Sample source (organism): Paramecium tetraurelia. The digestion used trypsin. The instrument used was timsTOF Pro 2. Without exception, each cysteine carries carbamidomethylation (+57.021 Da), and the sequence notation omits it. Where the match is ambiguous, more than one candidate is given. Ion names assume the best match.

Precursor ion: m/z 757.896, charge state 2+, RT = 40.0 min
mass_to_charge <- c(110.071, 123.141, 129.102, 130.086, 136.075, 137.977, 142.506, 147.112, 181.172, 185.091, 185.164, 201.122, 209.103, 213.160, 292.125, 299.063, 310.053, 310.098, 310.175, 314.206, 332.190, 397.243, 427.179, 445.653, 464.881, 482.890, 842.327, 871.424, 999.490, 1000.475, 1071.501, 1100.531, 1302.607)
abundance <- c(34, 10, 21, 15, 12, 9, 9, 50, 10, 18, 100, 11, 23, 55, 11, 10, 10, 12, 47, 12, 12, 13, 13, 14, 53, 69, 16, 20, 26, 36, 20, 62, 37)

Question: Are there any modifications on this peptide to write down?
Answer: No, there is none to report.

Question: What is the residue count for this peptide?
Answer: Residues: 13.

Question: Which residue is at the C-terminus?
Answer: Lysine (K)

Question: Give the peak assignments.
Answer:
185.16 a2
1100.53 y9
213.16 b2
147.11 y1
310.18 y2
999.49 y8
129.10 y1-H2O
130.09 y1-NH3
397.24 b4-H2O
314.21 b3
136.08 imm(Y)
201.12 VT internal

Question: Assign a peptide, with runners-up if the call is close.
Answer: LVTTTNSNQFVYK
Est. probability: 99%
Apparently also in the isolation window: QTDVAEFTYQGQK, charge 2, m/z 757.86; its peaks: y3 332.19, y7 871.42, y8 1000.48, y9 1071.50